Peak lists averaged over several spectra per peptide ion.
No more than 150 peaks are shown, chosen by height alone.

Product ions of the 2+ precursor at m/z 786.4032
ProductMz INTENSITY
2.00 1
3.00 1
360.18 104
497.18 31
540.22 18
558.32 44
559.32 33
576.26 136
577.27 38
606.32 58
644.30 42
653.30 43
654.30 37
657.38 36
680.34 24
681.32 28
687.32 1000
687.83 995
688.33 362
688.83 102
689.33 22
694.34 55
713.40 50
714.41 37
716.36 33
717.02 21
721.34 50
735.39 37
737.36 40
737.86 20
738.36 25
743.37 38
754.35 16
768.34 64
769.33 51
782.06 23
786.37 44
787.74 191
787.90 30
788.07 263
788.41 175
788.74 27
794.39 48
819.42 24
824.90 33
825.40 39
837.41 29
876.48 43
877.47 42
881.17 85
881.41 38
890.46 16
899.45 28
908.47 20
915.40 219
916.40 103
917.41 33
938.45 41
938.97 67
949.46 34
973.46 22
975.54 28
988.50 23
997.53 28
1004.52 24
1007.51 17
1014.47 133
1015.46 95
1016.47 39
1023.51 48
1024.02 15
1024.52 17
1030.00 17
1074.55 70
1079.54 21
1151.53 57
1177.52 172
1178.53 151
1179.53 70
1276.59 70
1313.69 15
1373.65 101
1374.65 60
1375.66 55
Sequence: VVPVYVFDLDYDK
How sure: 0.99
Chemical formula: C76H110N14O22
Calculated monoisotopic mass: 1570.7919 Da
Share of listed intensity explained: 64%
Residues whose order the peaks leave open: D10-K13
Labelled peaks: y11++ at 687.32, y11++ iso1 at 687.83, y11++ iso2 at 688.33, y7 at 915.40, y9 at 1177.52, y9 iso1 at 1178.53, y8 at 1014.47, int PVY at 360.18, y7 iso1 at 916.40, y11++ iso3 at 688.83, y11 at 1373.65, y8 iso1 at 1015.46, y9 iso2 at 1179.53, y10 at 1276.59, y6 at 768.34, y11 iso1 at 1374.65, int PVYVF at 606.32, y11 iso2 at 1375.66, y6 iso1 at 769.33, int PVYVFD at 721.34, b5 at 558.32, y5 at 653.30, y8 iso2 at 1016.47, y5 iso1 at 654.30, b6 at 657.38, y7 iso2 at 917.41, b5 iso1 at 559.32, y4 at 540.22

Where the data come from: Organism: Zea mays. Fragmentation was carried out by CID.